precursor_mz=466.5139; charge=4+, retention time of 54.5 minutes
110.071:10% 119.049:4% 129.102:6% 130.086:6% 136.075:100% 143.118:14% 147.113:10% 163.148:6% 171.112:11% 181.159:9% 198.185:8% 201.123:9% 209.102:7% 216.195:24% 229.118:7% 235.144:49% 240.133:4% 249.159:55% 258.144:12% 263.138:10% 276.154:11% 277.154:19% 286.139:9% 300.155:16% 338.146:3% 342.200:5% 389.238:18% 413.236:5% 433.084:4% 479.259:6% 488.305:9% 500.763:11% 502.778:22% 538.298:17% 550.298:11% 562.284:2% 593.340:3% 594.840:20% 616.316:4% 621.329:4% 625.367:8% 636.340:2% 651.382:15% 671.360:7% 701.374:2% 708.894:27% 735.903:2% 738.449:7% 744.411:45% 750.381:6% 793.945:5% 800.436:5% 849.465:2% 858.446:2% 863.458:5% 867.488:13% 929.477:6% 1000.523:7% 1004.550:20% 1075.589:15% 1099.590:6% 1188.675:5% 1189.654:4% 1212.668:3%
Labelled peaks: Imm-H = 110.07 | y1-H2O = 129.10 | y1-NH3 = 130.09 | Imm-Y = 136.08 | int(VA-CO) = 143.12 | y1 = 147.11 | int(VA) = 171.11 | int(DI-CO) = 201.12 | int(AH) = 209.10 | int(DI) = 229.12 | int(YV-CO) = 235.14 | a2 = 249.16 | y2-H2O = 258.14 | int(YV) = 263.14 | y2 = 276.15 | b2 = 277.15 | int(VAD) = 286.14 | int(ADI) = 300.16 | int(AHE) = 338.15 | int(DIL) = 342.20 | y3 = 389.24 | int(ADIL) = 413.24 | int(EIHV) = 479.26 | y4 = 488.31 | y8^2+ = 502.78 | y9^2+ = 538.30 | b5 = 562.28 | y10^2+ = 594.84 | y5 = 625.37 | y11^2+ = 651.38 | y12^2+ = 708.89 | y13-NH3^2+ = 735.90 | y6 = 738.45 | y13^2+ = 744.41 | y14^2+ = 793.95 | y7 = 867.49 | y8 = 1004.55 | y9 = 1075.59 | y10 = 1188.68
Candidate: IYVADILAHEIHVLEK
Confidence: 0.99
Elemental formula: C87H139N21O24; Theoretical neutral mass: 1862.0302 Da; Precursor error: -2.0 ppm; Cleavages seen: 14 of 15; Protein match: Serum paraoxonase/arylesterase 2 (PON2, Q15165); Residues: 234-249; Taxon: Homo sapiens; Measured neutral mass: 1862.026 Da; Residues the ladder does not order: I1-Y2

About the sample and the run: The origin of the sample is Homo sapiens. Ions fragmented via HCD.